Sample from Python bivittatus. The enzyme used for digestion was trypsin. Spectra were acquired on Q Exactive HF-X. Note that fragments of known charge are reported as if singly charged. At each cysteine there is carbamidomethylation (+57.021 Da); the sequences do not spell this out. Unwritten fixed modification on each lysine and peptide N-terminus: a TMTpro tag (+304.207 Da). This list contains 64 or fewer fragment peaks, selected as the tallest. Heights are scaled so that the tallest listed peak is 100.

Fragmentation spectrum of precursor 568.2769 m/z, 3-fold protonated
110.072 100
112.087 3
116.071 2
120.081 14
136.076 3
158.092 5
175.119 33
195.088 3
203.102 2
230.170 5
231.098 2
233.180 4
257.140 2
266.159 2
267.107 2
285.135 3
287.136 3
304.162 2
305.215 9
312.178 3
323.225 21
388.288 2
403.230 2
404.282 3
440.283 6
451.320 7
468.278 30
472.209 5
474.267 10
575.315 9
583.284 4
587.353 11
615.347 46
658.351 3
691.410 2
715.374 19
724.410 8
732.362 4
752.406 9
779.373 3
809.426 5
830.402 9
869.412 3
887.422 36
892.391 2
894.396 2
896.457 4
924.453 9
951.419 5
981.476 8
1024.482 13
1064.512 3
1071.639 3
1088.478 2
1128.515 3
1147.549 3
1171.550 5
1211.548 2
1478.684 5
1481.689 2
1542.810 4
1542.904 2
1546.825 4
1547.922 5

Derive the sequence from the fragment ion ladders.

The precursor m/z of 568.2769 at charge 3+ translates to a neutral mass of 1701.809 Da.

Here is the y series, read from the C-terminus and starting from water plus a proton (19.018):
y1 175.119: +156.101 = R
y2 304.162: +129.043 = E
y3 403.230: +99.068 = V
y4 474.267: +71.037 = A
y5 575.315: +101.048 = T
y7 779.373: +204.058 = a gap (could be G + M(+15.99), in either order)
y8 894.396: +115.023 = D
y9 951.419: +57.023 = G
y10 1088.478: +137.059 = H
Gap from the last y ion to MH+: 614.34 = a gap (could be F + Y, after taking off the terminal +304.21, in either order)

We read the b series from the N-terminus, starting from a proton (1.007):
b1 468.278: +467.271 = Y with the terminal +304.21
b2 615.347: +147.069 = F
b3 752.406: +137.059 = H
b4 809.426: +57.020 = G
b5 924.453: +115.027 = D
b6 981.476: +57.023 = G
b7 1128.515: +147.039 = M(+15.99)

matched_peptide = YFHGDGM[+15.9949]TAVER; calculated_mass = 1701.811 Da.

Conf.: 99%
Interpreted peaks:
110.072: imm H
615.347: b2
887.422: y9-64
175.119: y1
468.278: b1
715.374: y7-64
120.081: imm F
1024.482: y10-64
587.353: a2
474.267: y4
924.453: b5
752.406: b3
830.402: y8-64
575.315: y5
305.215: whole tag
724.410: a3
981.476: b6
440.283: a1
951.419: y9
809.426: b4
158.092: y1-17
1171.550: y11-64
896.457: a5
112.087: imm R-17
287.136: y2-17
136.076: imm Y
658.351: y6-64
285.135: int. FH
195.088: int. HG
779.373: y7
1064.512: b7-64
1128.515: b7
257.140: int. FH-28
1211.548: b8-18
894.396: y8
304.162: y2
1088.478: y10
403.230: y3